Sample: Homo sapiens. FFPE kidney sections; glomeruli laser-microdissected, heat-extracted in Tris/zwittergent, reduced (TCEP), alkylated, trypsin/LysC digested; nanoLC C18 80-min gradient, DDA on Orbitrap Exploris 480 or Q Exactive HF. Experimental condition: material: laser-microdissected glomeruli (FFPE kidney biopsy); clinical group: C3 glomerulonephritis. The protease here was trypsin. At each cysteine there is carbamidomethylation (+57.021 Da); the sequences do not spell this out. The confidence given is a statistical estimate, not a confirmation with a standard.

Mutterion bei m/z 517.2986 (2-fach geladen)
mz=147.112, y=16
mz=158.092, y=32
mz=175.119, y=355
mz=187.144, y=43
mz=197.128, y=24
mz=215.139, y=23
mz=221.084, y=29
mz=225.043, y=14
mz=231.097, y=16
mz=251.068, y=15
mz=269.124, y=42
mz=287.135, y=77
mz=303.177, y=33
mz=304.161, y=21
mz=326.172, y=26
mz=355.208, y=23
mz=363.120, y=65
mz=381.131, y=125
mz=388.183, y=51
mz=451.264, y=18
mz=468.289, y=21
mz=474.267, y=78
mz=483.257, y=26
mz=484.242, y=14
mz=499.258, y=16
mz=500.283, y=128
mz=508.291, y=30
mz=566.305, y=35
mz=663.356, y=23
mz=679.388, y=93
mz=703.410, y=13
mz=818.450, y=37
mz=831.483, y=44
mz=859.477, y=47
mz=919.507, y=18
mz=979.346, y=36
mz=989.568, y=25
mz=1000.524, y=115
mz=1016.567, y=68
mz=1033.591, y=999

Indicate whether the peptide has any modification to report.
No.

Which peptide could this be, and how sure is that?
PTRPNPPVR (95%)

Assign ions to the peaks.
175.119: y1
468.289: y4
679.388: y6
355.208: b3
566.305: b5
663.356: b6
859.477: b8
158.092: y1-NH3
451.264: y4-NH3
919.507: y8-NH3
831.483: a8
508.291: prec-H2O²⁺
1033.591: prec

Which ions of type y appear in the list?
y1, y4 and y6.

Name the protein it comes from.
Dihydropyrimidinase-related protein 3 (DPYSL3, Q14195), residues 523 to 531.

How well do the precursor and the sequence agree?
Expected m/z 517.2987; deviation -0.2 ppm.